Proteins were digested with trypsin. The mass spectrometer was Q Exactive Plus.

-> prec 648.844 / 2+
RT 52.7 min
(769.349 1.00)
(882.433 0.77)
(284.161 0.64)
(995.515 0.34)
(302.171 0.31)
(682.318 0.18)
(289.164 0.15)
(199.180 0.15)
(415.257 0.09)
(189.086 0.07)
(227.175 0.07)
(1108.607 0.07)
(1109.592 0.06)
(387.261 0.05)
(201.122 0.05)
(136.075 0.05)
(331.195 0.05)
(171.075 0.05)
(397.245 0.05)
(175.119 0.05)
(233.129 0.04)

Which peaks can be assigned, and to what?
769.35 (y6); 882.43 (y7); 284.16 (b3-H2O); 995.52 (y8); 302.17 (b3); 682.32 (y5); 289.16 (y2); 199.18 (int LL-CO); 415.26 (b4); 189.09 (b2); 227.18 (int LL); 1108.61 (y9); 387.26 (a4); 201.12 (int SL); 136.08 (immonium Y); 171.08 (b2-H2O); 397.25 (b4-H2O); 175.12 (y1)

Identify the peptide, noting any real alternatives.
TSLLISYTENR (prob. 99%)